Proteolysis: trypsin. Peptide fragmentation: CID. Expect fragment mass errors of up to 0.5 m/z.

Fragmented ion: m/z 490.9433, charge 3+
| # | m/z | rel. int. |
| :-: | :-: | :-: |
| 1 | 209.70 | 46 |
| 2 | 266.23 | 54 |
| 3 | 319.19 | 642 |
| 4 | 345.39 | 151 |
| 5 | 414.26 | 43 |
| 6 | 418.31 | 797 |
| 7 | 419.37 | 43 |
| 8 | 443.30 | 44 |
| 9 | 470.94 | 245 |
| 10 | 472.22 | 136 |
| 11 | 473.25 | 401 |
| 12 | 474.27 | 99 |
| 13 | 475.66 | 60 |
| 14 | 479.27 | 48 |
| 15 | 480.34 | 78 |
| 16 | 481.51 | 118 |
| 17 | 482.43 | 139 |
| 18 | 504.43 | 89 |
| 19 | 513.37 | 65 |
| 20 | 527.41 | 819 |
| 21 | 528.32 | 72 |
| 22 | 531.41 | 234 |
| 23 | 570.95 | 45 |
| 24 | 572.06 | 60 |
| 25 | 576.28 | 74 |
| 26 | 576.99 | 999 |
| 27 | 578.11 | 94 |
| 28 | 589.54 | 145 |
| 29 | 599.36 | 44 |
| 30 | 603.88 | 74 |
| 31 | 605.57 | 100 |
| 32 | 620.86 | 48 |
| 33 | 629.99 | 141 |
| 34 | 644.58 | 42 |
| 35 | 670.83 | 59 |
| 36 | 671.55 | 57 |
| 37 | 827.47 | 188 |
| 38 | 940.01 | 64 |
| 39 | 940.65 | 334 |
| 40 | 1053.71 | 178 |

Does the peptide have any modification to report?
Modifications to report: none.

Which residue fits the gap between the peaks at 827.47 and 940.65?
The gap is 113.18, which matches leucine or isoleucine (L/I), residue mass 113.08.

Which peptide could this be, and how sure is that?
VIEGEALDLIVGSR, probability 99%

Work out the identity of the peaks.
209.70 [y(4)++], 266.23 [y(5)++], 319.19 [y(3)+], 414.26 [b(8)++], 418.31 [y(4)+], 419.37 [y(4)+ iso1], 470.94 [b(9)++], 472.22 [y(9)++], 513.37 [y(5)-H2O+], 527.41 [b(10)++], 531.41 [y(5)+], 576.99 [b(11)++], 599.36 [b(6)+], 605.57 [b(12)++], 620.86 [y(12)-H2O++], 629.99 [y(12)++], 644.58 [y(6)+], 827.47 [b(8)+], 940.65 [b(9)+], 1053.71 [b(10)+]

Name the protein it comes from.
M18 family aminopeptidase (SAMN02745229_02352, A0A1M5ZKM1, Butyrivibrio fibrisolvens), residues 187 to 200.

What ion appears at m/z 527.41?
For m/z 527.41, the assignment is b(10)++: the first 10 residues (VIEGEALDLI), charge 2+.

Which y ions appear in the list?
y3, y4, y5, y6, y9 and y12.